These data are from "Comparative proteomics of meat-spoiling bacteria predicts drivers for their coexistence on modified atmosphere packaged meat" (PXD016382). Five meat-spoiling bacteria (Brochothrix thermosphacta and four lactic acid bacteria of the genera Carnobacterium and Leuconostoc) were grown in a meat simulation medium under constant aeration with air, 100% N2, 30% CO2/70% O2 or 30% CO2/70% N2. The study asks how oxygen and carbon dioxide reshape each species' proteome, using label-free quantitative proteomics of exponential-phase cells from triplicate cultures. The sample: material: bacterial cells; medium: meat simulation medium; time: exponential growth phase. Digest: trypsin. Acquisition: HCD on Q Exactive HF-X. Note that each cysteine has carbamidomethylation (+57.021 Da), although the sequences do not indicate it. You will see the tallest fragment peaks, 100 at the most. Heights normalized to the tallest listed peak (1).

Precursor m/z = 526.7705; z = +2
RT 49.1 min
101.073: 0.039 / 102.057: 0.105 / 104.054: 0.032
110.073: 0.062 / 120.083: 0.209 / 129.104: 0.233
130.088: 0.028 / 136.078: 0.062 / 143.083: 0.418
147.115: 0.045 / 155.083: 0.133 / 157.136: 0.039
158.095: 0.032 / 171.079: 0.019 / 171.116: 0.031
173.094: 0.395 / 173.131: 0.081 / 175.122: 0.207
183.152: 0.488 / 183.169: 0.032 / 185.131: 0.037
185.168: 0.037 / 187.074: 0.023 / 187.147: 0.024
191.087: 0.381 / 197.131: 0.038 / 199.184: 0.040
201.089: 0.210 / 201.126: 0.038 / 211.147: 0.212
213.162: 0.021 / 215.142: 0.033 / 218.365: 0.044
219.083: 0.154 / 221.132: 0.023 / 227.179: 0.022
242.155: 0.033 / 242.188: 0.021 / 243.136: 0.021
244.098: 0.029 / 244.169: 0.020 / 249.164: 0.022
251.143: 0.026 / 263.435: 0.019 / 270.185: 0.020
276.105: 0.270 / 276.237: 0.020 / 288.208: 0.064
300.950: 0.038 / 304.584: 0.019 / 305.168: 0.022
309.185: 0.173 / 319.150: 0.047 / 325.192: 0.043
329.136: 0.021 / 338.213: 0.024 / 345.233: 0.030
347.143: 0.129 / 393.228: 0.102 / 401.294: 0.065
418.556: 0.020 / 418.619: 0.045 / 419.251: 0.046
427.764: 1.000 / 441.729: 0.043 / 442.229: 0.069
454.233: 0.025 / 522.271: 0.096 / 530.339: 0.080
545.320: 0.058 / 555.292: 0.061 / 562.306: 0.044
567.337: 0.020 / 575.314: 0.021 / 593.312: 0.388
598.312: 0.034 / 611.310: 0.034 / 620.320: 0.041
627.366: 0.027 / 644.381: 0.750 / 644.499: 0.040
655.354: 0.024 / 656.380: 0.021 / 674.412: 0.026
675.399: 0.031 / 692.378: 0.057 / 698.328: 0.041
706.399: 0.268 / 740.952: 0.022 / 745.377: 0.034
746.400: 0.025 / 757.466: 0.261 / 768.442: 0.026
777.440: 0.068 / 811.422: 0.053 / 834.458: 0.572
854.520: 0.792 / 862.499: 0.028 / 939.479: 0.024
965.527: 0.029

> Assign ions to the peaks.
175.12 -> y(1), 393.23 -> y(3), 522.27 -> y(4), 593.31 -> y(5), 706.40 -> y(6), 777.44 -> y(7), 834.46 -> y(8), 219.08 -> b(2), 276.11 -> b(3), 347.14 -> b(4), 158.10 -> y(1)-NH3, 305.17 -> y(2)-NH3, 329.14 -> b(4)-H2O, 191.09 -> a(2), 319.15 -> a(4), 242.16 -> int GAI, 102.06 -> immonium E, 104.05 -> immonium M, 120.08 -> immonium F

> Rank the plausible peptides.
SMGAIAEAFR
Assignment confidence: secure
Other contenders: nothing close

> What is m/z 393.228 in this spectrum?
The signal at m/z 393.228 corresponds to y(3), namely the last 3 residues (AFR), charge 1+.

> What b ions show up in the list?
b2, b3 and b4.